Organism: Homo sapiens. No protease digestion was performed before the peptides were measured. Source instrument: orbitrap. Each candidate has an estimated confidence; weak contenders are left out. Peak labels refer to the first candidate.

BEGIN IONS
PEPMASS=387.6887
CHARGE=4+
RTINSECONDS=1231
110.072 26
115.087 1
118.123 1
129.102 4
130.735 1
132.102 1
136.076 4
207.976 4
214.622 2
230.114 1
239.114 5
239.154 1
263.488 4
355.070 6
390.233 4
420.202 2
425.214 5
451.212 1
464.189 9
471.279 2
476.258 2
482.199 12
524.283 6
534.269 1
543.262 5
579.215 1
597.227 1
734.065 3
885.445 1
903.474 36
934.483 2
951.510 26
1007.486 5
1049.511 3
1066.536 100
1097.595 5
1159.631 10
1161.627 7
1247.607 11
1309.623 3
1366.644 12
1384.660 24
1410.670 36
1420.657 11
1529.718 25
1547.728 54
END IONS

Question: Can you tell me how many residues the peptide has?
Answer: The peptide has 12 residues.

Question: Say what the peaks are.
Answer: 425.214 y3+ +SRY; 524.283 y4+ +V; 951.510 y7+ +RRD; 476.258 y7++; 1066.536 y8+ +D; 1309.623 y10+ +QD; 1410.670 y11+ +T; 239.114 b2+ +HT; 482.199 b4+ +QD; 597.227 b5+ +D; 1366.644 b11+; 934.483 y7-NH3+; 1049.511 y8-NH3+; 464.189 b4-H2O+; 579.215 b5-H2O+; 1547.728 parent+; 230.114 int TQ; 543.262 int DDRR; 110.072 immonium H; 136.076 immonium Y

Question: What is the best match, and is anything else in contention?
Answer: HTQDDRRDVSRY
ID confidence: 99%